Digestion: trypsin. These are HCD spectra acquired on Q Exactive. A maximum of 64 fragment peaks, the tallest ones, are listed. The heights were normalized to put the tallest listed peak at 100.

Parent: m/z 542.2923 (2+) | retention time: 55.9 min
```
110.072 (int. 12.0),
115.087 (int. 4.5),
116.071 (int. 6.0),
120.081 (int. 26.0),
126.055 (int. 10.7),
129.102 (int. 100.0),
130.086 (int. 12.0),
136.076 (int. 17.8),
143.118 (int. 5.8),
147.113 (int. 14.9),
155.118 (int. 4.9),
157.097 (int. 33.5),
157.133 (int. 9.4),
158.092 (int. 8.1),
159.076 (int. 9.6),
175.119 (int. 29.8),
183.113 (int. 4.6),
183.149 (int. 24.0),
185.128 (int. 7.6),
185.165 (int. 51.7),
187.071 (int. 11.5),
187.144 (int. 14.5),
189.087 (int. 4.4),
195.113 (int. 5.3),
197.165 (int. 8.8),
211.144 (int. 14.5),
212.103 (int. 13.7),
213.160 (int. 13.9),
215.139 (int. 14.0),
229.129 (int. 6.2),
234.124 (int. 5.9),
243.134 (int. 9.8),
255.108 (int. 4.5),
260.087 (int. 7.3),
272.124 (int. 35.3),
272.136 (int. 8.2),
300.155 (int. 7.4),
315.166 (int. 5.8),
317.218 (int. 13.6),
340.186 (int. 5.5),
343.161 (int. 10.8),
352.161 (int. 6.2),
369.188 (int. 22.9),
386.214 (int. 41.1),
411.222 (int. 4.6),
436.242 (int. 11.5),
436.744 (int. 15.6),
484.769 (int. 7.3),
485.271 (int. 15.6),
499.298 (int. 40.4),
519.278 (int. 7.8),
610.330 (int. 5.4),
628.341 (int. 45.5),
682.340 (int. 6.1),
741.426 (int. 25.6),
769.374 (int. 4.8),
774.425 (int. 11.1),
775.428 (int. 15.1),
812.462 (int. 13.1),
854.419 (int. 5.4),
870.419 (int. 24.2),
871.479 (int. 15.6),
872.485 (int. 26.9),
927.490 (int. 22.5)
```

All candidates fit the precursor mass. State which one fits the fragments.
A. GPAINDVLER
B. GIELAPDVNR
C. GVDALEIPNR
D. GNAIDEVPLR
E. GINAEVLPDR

Answer C: GVDALEIPNR. b and y ions matched: 1 for A, 2 for B, 10 for C, 1 for D and 1 for E.

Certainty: 99%
Peak identities:
129.102	a2
157.097	b2
157.133	internal AL-CO
158.092	y1-NH3
159.076	internal DA-CO
175.119	y1
183.149	internal IP-CO
185.128	internal AL
187.071	internal DA
211.144	internal IP
212.103	internal PN
215.139	internal LE-CO
243.134	internal LE
272.124	b3
272.136	y2-NH3
300.155	internal DAL
315.166	a4
340.186	internal EIP
343.161	b4
369.188	y3-NH3
386.214	y3
499.298	y4
610.330	y5-H2O
628.341	y5
741.426	y6
812.462	y7
927.490	y8